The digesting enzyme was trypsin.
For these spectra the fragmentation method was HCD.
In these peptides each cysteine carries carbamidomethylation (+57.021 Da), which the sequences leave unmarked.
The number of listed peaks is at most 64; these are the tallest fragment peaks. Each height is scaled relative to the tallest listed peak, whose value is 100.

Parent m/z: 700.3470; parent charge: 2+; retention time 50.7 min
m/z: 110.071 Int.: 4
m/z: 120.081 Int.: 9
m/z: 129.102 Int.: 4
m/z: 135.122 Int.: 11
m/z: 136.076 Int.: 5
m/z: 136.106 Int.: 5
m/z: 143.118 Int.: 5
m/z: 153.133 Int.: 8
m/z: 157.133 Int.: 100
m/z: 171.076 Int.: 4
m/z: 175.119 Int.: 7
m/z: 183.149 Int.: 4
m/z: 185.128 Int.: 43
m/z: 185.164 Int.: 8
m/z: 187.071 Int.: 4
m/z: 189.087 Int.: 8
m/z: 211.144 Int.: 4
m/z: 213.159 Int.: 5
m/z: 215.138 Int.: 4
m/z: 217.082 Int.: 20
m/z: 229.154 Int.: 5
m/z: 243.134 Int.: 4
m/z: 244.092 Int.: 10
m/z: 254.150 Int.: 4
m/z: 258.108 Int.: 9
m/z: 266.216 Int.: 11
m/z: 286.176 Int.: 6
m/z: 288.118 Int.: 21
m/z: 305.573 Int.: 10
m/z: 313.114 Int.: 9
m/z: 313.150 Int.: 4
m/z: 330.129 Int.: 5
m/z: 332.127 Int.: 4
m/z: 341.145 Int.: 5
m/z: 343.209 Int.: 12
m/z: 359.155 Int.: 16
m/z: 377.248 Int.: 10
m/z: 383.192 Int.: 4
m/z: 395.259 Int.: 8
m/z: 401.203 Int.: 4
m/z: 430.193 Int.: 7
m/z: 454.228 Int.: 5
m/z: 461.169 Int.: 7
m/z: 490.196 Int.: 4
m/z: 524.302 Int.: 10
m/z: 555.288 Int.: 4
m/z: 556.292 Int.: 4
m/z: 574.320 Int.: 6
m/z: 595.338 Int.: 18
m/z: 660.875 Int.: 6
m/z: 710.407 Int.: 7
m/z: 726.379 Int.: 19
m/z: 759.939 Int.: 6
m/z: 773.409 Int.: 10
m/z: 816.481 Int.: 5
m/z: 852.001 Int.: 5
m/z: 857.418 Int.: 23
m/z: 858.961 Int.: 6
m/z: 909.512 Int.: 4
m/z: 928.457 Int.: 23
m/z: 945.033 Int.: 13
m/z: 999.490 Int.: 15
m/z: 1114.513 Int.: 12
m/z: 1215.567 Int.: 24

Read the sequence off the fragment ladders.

Precursor neutral mass is 1398.679 Da (m/z 700.3470, charge state 2+).

Take water plus a proton (19.018) as the start and read the y series from the C-terminus:
y1 153.133: +134.115 = K(+6.02)
y2 266.216: +113.083 = L/I
y3 395.259: +129.043 = E
y4 524.302: +129.043 = E
y5 595.338: +71.036 = A
y6 726.379: +131.041 = M
y7 857.418: +131.039 = M
y8 928.457: +71.039 = A
y9 999.490: +71.033 = A
y10 1114.513: +115.023 = D
y11 1215.567: +101.054 = T
Last y ion to whole peptide (MH+): 184.12 = a gap (could be A + L/I, in either order)

b series, N-terminal residue first, counted from a proton (1.007):
b2 185.128: +184.121 = a gap (could be A + L/I, in either order)
b3 286.176: +101.048 = T
b4 401.203: +115.027 = D

Combined: <gap 184.121>TDAAMMAEELK(+6). These steps give only the mass of each gap. L is written for L/I.

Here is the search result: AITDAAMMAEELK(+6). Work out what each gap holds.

184.121 Da is AI, whose residues add up to 184.121.
The whole peptide comes to 1398.683 Da, against 1398.679 measured.

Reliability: high, 99%
Matched peaks:
ion	m/z
y1-H2O	135.122
y1-NH3	136.106
y1	153.133
a2	157.133
b2	185.128
internal-DA	187.071
internal-TD-CO	189.087
internal-IT	215.138
internal-TD	217.082
internal-EL	243.134
internal-DAA	258.108
y2	266.216
b3	286.176
internal-TDA	288.118
internal-AEE	330.129
internal-MAE	332.127
internal-TDAA	359.155
y3-H2O	377.248
b4-H2O	383.192
y3	395.259
b4	401.203
b5-H2O	454.228
internal-MAEE	461.169
y4	524.302
y5	595.338
y6	726.379
y7	857.418
y8	928.457
y9	999.490
y10	1114.513
y11	1215.567